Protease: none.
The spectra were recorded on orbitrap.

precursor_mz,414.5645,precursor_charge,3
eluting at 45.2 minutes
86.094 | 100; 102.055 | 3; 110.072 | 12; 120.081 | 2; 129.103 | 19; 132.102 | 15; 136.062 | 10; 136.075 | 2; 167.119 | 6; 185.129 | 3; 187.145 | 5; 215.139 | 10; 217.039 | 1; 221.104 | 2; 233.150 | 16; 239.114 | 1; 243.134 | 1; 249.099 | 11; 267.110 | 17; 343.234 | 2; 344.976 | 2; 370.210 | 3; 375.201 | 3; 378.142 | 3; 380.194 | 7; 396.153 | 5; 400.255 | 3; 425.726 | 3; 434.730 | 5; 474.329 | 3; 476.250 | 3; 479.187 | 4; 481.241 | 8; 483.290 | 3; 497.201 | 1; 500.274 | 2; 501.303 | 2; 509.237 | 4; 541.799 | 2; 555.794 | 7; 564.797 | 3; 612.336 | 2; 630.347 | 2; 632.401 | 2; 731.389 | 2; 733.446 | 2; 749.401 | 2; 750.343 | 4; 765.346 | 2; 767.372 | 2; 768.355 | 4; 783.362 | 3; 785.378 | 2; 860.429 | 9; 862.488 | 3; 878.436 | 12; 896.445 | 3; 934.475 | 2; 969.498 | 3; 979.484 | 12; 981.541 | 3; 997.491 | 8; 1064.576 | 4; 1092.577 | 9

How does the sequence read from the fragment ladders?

The precursor has m/z 414.5645 and charge 3+, which gives a neutral mass of 1240.672 Da.

y series, read from the C-terminus, starting from water plus a proton (19.018):
y1 132.102: +113.084 = L/I
y2 233.150: +101.048 = T
y4 474.329: +241.179 = tentatively K + L/I, order unknown
y6 632.401: +158.072 = tentatively A + S, or G + T, order unknown
y7 733.446: +101.045 = T
y8 862.488: +129.042 = E
Last y ion to MH+: 379.19 = a stretch that the mass alone does not identify

b-ion ladder, read starting at the N-terminus, from a single proton (1.007):
b2 243.134: +242.127 = tentatively E + L/I, or K + N, order unknown
b3 380.194: +137.060 = H
b4 509.237: +129.043 = E
b? 768.355: +259.118 = tentatively C + R, or K + M, or M + Q, order unknown
b? 896.445: +128.090 = K
Between the last b ion and the whole peptide (MH+ - H2O): 327.22 = a stretch that the mass alone does not identify

Given the precursor mass, the b ion at 896.445 and the y ion at 233.150 break bonds that are 113.09 apart: L/I

These singly charged ions give only part of the sequence: [242.127 Da]HET[158.072 Da]KLTL. Any L could be I.

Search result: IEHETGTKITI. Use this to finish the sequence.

242.127 Da is IE, whose residues add up to 242.127.
158.072 Da is GT, whose residues add up to 158.069.
Peptide mass: 1240.666 Da (calculated).

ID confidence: 99%
Ions assigned:
y1 132.102
y2 233.150
y4 474.329
y6 632.401
y7 733.446
y8 862.488
y9++ 500.274
y10++ 564.797
b2 243.134
b3 380.194
b4 509.237
b7 768.355
b8 896.445
b10++ 555.794
y9-H2O 981.541
b7-H2O 750.343
b8-H2O 878.436
b10-H2O 1092.577
a2 215.139
a4 481.241
internal-EH-CO 239.114
internal-EH-H2O 249.099
internal-EH 267.110
internal-TKI 343.234
internal-EHE-H2O 378.142
internal-EHE 396.153
internal-GTKI 400.255
internal-EHET 497.201
Imm-L/I 86.094
Imm-E 102.055
Imm-H 110.072